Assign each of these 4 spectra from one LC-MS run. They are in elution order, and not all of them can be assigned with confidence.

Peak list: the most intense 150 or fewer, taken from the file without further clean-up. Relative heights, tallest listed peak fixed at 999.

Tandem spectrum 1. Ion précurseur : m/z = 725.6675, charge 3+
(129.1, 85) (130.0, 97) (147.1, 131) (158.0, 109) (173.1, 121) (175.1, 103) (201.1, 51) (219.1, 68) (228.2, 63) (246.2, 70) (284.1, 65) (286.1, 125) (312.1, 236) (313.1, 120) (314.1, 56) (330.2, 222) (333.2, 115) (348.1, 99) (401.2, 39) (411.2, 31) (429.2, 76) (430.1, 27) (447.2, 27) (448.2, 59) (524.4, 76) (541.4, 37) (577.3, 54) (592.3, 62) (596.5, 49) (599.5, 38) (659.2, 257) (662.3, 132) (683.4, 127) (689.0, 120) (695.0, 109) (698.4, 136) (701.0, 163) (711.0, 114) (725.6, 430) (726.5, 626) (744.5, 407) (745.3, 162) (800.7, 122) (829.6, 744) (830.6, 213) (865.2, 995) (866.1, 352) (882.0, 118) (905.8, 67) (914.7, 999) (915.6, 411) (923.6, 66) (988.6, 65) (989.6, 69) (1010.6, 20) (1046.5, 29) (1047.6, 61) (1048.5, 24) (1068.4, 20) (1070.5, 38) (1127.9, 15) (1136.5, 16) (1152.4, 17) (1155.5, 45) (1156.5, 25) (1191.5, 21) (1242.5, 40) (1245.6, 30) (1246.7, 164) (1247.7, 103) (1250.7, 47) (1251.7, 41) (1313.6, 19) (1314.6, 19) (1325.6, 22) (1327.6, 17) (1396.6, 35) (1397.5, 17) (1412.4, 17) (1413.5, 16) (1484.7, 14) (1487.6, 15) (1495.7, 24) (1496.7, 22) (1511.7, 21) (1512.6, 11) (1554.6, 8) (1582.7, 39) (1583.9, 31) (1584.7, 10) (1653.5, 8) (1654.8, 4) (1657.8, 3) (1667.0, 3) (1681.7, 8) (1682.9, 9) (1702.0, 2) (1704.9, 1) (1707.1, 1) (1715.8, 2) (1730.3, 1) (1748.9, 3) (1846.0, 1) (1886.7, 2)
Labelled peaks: y1+ +K at 147.1, y4+ +GSG at 348.1, y4++ at 175.1, y8+ at 744.5, y19+ at 1846.0, y19++ at 923.6, b2+ +AE at 201.1, b4+ +EA at 401.2, b12+ at 1246.7, b18++ at 914.7, y1-H2O+ at 129.1, y1-NH3+ at 130.0, b3-H2O+ at 312.1, a2+ at 173.1, b7+ or y13++ at 659.2, y8+ isotope at 745.3, b12+ isotope at 1247.7
Match: AEEANGSLSEEEANGPELGSGK
How sure: very likely
Alternatives: none found
Bond coverage: 7 of 21; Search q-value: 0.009; Taxon: Homo sapiens; Residues whose order the peaks leave open: A1-E2, N5-E12, A13-N14, G15-L18, G19-G21

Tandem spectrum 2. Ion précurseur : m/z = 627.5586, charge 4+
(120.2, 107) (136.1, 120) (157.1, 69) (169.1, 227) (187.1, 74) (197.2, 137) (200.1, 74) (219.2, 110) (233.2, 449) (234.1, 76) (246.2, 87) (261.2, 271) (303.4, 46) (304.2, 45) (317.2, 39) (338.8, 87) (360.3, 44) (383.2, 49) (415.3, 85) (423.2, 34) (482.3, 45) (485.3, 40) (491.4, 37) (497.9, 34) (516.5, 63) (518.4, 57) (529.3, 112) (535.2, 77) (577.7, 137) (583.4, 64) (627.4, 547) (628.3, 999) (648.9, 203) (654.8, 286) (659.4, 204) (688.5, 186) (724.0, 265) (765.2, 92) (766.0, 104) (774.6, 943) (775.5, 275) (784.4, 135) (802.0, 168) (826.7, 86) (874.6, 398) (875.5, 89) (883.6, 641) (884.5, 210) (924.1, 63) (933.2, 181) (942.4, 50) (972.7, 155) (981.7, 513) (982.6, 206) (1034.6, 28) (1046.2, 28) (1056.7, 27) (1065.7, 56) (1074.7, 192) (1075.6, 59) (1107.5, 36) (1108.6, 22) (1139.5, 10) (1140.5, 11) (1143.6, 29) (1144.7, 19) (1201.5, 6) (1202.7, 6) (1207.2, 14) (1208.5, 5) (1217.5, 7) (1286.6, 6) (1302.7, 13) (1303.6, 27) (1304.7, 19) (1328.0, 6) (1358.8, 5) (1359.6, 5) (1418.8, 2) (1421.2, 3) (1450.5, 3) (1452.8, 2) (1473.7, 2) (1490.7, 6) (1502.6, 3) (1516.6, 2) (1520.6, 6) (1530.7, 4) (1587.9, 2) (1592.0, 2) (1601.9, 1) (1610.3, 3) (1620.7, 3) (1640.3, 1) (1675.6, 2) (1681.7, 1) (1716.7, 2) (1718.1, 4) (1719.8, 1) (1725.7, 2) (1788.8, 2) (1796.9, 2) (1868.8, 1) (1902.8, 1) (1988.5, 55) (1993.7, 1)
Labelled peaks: y2+ +AR at 246.2, y5+ +HFE at 659.4, y7++ +AD at 423.2, y11++ at 688.5, y12++ +A at 724.0, y14++ +W(diox)T at 883.6, y15++ +V at 933.2, y16++ +P at 981.7, y16+++ at 654.8, y17++ +E at 1046.2, y18++ +G at 1074.7, b2+ +LF at 261.2, b3+ +V at 360.3, y1-H2O+ at 157.1, y14-H2O++ at 874.6, y15-H2O++ at 924.1, y16-H2O++ at 972.7, y18-H2O++ at 1065.7, a2+ at 233.2, a5+ at 518.4, y13++ or y6+ at 774.6, imm(F) at 120.2, imm(Y) at 136.1
Match: LFVGEPVW(diox)TAYNRPADHFEAR
How sure: very likely
Alternatives: none found
Bond coverage: 11 of 20; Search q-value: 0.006; Taxon: Homo sapiens; Residues whose order the peaks leave open: L1-F2, W8-T9, Y11-P14, A15-D16, H17-E19, A20-R21

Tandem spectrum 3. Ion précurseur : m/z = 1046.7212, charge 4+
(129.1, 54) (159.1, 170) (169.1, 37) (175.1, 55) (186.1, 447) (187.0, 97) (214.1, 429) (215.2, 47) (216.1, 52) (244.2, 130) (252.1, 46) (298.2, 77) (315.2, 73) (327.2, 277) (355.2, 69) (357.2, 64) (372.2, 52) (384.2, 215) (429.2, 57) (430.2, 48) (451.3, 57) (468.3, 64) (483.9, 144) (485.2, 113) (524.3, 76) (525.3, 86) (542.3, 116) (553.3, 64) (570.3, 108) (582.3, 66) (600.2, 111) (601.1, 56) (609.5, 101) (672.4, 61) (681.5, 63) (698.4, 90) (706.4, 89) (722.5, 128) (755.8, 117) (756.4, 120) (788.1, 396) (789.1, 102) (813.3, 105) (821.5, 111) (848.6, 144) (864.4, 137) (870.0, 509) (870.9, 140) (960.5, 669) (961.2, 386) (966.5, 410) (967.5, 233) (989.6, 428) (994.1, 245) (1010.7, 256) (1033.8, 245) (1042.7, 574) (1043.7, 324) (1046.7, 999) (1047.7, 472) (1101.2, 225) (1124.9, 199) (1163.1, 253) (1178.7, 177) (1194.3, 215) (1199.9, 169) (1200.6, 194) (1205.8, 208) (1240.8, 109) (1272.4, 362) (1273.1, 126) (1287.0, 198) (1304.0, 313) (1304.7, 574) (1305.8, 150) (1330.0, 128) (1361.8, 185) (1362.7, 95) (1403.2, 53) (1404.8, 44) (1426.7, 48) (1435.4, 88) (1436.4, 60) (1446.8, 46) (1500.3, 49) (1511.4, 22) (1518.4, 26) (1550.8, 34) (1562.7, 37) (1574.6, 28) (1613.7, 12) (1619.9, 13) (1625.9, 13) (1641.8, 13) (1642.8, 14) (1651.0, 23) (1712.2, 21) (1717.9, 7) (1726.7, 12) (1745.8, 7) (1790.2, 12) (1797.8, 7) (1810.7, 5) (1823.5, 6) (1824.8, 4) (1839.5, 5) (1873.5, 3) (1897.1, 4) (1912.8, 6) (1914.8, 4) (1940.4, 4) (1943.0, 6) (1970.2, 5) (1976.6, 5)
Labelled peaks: y1+ +R at 175.1, y9+ at 966.5, y9++ at 483.9, y11++ +HN at 609.5, y13++ +PE at 722.5, y14+ +M at 1574.6, y14++ at 788.1, y18++ at 994.1, y24++ at 1304.0, y24+++ at 870.0, y25++ +D at 1361.8, y26++ +F at 1435.4, y30++ at 1651.0, y30+++ at 1101.2, y32+++ +DA at 1163.1, b2+ +NV at 214.1, b3+ +L at 327.2, b4+ +G at 384.2, b5+ +W at 570.3, b6+ +Q at 698.4, b7+ +D at 813.3, y11-NH3+ at 1200.6, b5-NH3+ at 553.3, b6-NH3+ at 681.5, a2+ at 186.1, a5+ at 542.3, y31+++ or b31+++ at 1124.9, imm(W) at 159.1, y9+ isotope at 967.5
Match: NVLGWQDANSTEFDPTTSHPVVVDMPEHNPGQM(diox)GGTMR
How sure: toss-up
Alternatives: NVLGWQDANSTEFDPTTSHPVVVDMPEHNPGQMGGTM(diox)R (toss-up)
The site of the modification is ambiguous.
Taxon: Homo sapiens

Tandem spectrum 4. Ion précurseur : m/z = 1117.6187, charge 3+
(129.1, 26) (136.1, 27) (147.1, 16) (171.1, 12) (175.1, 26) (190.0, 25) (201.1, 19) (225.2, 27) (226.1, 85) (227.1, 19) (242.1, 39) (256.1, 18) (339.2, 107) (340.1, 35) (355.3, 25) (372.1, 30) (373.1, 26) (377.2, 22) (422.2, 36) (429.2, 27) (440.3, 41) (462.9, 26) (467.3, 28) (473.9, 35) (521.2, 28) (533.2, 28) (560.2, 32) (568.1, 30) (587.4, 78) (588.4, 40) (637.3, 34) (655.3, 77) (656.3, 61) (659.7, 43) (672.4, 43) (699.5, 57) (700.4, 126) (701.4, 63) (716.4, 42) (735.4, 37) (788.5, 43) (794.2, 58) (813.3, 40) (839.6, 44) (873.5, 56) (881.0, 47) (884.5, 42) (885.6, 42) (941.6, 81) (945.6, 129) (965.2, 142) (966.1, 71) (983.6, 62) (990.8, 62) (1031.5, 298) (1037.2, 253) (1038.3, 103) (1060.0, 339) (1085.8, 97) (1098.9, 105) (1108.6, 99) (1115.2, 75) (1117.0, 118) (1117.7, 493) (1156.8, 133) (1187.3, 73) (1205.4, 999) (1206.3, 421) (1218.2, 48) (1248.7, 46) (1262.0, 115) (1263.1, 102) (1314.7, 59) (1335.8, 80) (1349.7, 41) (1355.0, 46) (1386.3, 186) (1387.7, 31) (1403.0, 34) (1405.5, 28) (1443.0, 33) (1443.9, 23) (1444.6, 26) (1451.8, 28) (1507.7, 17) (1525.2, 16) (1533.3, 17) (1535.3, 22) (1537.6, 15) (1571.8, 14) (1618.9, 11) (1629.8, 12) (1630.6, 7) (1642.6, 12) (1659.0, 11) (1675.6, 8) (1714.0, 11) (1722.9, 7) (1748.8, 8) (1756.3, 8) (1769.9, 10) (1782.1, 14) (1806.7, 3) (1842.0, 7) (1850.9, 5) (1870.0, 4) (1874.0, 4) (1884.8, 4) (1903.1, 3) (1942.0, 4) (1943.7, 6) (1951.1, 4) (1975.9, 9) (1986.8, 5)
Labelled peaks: y1+ +K at 147.1, y6+ at 655.3, y8+ +QT at 884.5, y12+ at 1248.7, y13+ +T at 1349.7, y18++ at 965.2, y21++ +SAQ at 1108.6, y22++ +P at 1156.8, y24++ +IP at 1262.0, y29+++ at 1037.2, b3+ +LQP at 339.2, b4+ +Q at 467.3, y1-H2O+ at 129.1, b2-NH3+ at 225.2, b26-H2O++ at 1387.7, b27-H2O++ at 1451.8, y9+ or b8+ at 941.6, y23++ or b22++ at 1205.4
Match: LQPQITM(ox)IPPSAQPPRTQTPPLGQTPQLGLK selected as M+1
How sure: likely
Alternatives: LQPQITM(ox)IPPSAQ(deam)PPRTQTPPLGQTPQLGLK (long shot)
A deamidated peptide is hard to tell from a heavier isotope of the unmodified one.
Taxon: Homo sapiens

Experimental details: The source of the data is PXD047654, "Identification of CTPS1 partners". Species sampled: Homo sapiens. Sample details: strain: HEK293T; material: cells; extract: GFP-Trap immunoprecipitate, on-bead tryptic digest. Proteins were subjected to digestion with trypsin. MS2 spectra: HCD, acquired on Orbitrap Fusion. The fragment scans are low resolution (about ±0.5 m/z).